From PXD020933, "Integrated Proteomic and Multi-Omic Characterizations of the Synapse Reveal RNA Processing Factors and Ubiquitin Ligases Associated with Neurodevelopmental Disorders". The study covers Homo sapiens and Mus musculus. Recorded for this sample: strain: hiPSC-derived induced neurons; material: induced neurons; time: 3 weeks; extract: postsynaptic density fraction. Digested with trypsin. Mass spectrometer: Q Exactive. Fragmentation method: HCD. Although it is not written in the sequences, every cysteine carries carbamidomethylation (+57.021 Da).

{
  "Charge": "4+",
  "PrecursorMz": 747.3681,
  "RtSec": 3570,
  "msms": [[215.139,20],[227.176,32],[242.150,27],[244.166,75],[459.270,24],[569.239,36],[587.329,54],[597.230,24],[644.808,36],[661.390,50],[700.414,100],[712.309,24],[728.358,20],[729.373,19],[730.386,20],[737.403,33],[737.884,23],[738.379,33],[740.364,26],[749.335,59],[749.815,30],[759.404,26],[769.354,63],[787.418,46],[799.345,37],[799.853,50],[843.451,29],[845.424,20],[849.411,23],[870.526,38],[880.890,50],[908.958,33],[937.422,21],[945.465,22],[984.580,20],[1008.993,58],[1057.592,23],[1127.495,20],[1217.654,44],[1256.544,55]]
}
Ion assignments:
- y4+, 459.270
- y5+, 587.329
- y6+, 700.414
- y8+, 870.526
- y9+, 984.580
- y22+++, 849.411
- b14++, 749.815
- b15++, 799.345
- b16++, 880.890
- b17++, 937.422
- b15++ isotope, 799.853
Possible sequences:
- GGKVVNDDCTHEADVYIENGIIQQVGR | 90%
Modifications: only the fixed ones | Matched intensity: 31% | Bonds covered: 10 of 26 | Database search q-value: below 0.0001 | Protein: Dihydropyrimidinase-related protein 5 (DPYSL5, Q9BPU6) | Position in protein: 14-40 | Order not fixed by the main ion series: G1-V5, N6-D14, G20-I21, Q24-R27